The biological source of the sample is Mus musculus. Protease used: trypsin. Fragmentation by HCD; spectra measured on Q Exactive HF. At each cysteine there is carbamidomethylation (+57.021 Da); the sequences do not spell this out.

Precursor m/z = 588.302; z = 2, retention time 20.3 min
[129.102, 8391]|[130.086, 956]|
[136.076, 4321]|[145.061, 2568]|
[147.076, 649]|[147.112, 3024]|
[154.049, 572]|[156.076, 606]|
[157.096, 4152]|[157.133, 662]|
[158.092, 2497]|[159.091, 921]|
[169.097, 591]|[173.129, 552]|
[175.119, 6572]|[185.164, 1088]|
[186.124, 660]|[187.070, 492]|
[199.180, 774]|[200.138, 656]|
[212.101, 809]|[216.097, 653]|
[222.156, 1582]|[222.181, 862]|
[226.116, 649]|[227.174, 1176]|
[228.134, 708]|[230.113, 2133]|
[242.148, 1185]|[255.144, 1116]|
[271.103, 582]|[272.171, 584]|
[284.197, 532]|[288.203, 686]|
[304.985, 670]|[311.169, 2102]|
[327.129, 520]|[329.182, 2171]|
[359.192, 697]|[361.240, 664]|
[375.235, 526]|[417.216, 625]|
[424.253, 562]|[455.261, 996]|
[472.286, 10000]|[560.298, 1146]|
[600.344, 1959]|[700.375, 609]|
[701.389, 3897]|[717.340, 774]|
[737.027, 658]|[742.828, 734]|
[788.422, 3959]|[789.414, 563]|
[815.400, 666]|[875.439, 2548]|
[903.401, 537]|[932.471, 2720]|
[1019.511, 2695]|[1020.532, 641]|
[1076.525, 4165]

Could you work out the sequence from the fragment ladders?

The precursor at m/z 588.302 with charge 2+ has a neutral mass of 1174.589 Da.

The y ladder begins at 19.018 (water plus a proton) and is read from the C-terminus:
y1 175.119: +156.101 = R
y2 288.203: +113.084 = L/I
y3 375.235: +87.032 = S
y4 472.286: +97.051 = P
y5 600.344: +128.058 = Q
y6 701.389: +101.045 = T
y7 788.422: +87.033 = S
y9 932.471: +144.049 = a mass that would fit G + S
y10 1019.511: +87.040 = S
y11 1076.525: +57.014 = G
What remains between the final y ion and the whole peptide (MH+)? 99.07 = V

Combined: VGS<gap 144.049>STQPSLR. These steps give only the mass of each gap. L is written for L/I.

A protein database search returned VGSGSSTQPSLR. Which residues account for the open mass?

144.049 Da is GS, whose residues add up to 144.053.
Whole peptide: calculated 1174.594 Da, measured 1174.589.

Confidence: secure, 99%
Ion assignments: 175.119 = y1, 288.203 = y2, 375.235 = y3, 472.286 = y4, 600.344 = y5, 701.389 = y6, 788.422 = y7, 932.471 = y9, 1019.511 = y10, 1076.525 = y11, 157.096 = b2, 158.092 = y1-NH3, 455.261 = y4-NH3, 226.116 = b3-H2O, 129.102 = a2, 145.061 = int. GS, 212.101 = int. TQ-H2O, 230.113 = int. TQ